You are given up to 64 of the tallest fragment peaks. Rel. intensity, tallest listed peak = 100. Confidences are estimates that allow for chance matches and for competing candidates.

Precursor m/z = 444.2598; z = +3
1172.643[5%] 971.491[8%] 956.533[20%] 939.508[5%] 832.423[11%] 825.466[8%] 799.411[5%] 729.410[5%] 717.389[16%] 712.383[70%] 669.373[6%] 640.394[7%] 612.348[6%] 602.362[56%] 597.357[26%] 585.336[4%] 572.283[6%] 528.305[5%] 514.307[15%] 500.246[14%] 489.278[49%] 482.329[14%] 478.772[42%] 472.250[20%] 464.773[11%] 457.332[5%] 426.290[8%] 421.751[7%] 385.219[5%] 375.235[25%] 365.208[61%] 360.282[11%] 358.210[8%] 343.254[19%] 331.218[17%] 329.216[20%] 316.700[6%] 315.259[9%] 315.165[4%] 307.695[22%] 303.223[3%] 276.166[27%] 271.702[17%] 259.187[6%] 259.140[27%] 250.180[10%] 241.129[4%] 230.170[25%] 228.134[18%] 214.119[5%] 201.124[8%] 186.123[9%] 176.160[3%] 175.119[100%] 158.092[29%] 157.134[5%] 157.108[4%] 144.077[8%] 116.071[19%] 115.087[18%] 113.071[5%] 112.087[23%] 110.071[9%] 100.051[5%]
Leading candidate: [TMT6plex]-LRDDLNVTR, firm, 99%
Formula: C53[13C]4H100N17[15N]O18; Monoisotopic mass: 1329.7568 Da; Error: +0.6 ppm; Share of listed intensity explained: 78%; Organism: Homo sapiens; Residues whose order the peaks leave open: none
Interpreted peaks:
m/z 175.119: y1
m/z 276.166: y2
m/z 375.235: y3
m/z 489.278: y4
m/z 602.362: y5
m/z 717.389: y6
m/z 832.423: y7
m/z 343.254: b1
m/z 250.180: b2^2
m/z 307.695: b3^2
m/z 729.410: b4
m/z 365.208: b4^2
m/z 421.751: b5^2
m/z 956.533: b6
m/z 478.772: b6^2
m/z 528.305: b7^2
m/z 157.108: y1-H2O
m/z 158.092: y1-NH3
m/z 259.140: y2-NH3
m/z 358.210: y3-NH3
m/z 472.250: y4-NH3
m/z 585.336: y5-NH3
m/z 971.491: y8-NH3
m/z 482.329: b2-NH3
m/z 597.357: b3-NH3
m/z 712.383: b4-NH3
m/z 825.466: b5-NH3
m/z 939.508: b6-NH3
m/z 315.259: a1
m/z 186.123: internal NV-CO
m/z 201.124: internal VT
m/z 214.119: internal NV
m/z 228.134: internal LN
m/z 315.165: internal NVT
m/z 500.246: internal RDDL
m/z 112.087: imm(R-NH3)
m/z 230.170: intact tag

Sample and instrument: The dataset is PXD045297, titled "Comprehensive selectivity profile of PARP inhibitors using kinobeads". Biological source: Homo sapiens. Sample details: material: lysate mix of HEK293, K-562, HepG2 cells and placenta; method: kinobeads pull-down, TMT labelled. Proteins were cut into peptides with trypsin.